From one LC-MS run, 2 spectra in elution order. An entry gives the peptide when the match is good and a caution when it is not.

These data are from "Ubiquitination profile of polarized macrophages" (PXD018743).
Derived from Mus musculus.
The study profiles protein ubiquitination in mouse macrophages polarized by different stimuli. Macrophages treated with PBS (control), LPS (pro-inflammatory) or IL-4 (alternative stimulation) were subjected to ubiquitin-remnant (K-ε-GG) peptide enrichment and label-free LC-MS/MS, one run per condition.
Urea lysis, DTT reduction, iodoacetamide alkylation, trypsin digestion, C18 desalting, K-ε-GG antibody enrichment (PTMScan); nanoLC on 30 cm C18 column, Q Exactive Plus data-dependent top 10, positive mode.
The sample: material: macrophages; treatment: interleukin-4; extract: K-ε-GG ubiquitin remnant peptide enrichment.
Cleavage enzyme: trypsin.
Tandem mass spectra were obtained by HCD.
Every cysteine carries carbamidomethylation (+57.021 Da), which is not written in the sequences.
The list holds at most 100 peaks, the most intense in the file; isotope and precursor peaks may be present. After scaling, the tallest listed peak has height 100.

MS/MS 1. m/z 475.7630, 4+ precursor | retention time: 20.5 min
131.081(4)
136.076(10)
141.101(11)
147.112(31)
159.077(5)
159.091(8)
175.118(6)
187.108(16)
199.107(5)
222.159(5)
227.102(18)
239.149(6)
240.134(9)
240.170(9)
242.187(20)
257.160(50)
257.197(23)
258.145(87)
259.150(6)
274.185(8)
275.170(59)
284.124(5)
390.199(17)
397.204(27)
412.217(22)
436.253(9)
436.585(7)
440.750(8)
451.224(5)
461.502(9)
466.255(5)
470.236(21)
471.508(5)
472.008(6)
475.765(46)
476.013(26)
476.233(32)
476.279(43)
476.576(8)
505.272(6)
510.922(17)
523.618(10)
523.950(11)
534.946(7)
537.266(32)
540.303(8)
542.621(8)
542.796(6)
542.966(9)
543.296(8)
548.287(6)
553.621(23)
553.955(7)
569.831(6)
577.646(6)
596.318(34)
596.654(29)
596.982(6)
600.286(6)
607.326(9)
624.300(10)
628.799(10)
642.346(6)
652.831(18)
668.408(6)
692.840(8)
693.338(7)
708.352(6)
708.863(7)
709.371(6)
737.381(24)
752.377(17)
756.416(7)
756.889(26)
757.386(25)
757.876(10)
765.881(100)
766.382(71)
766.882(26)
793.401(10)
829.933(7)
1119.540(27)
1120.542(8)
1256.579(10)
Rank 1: IKKPEGKPDQK(gg)FDQK (very high, 98%)
Assignments: 147.112: y1 | 275.170: y2 | 390.199: y3 | 537.266: y4 | 1119.540: y8 | 652.831: y10^2+ | 765.881: y12^2+ | 510.922: y12^3+ | 829.933: y13^2+ | 553.621: y13^3+ | 596.318: y14^3+ | 242.187: b2 | 542.621: b13^3+ | 257.160: y2-H2O | 258.145: y2-NH3 | 708.352: y11-H2O^2+ | 471.508: parent-NH3^4+ | 475.765: parent^4+ | 199.107: int. PE-CO | 227.102: int. PE | 257.197: int. KK | 284.124: int. PEG | 412.217: int. KPEG | 624.300: int. PEGKPD | 259.150: y2-NH3 isotope | 476.013: parent^4+ isotope | 553.955: y13^3+ isotope | 596.654: y14^3+ isotope | 766.382: y12^2+ isotope | 766.882: y12^2+ 2nd isotope | 1120.542: y8 isotope

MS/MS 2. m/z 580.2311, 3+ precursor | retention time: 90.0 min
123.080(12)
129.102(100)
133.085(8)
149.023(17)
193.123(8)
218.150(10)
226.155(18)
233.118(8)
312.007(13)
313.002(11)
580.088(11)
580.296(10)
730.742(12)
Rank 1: KGAEEEEEEEDDDSK (low, 60%) or something unlisted (low, 40%)
Assignments: 129.102: y1-H2O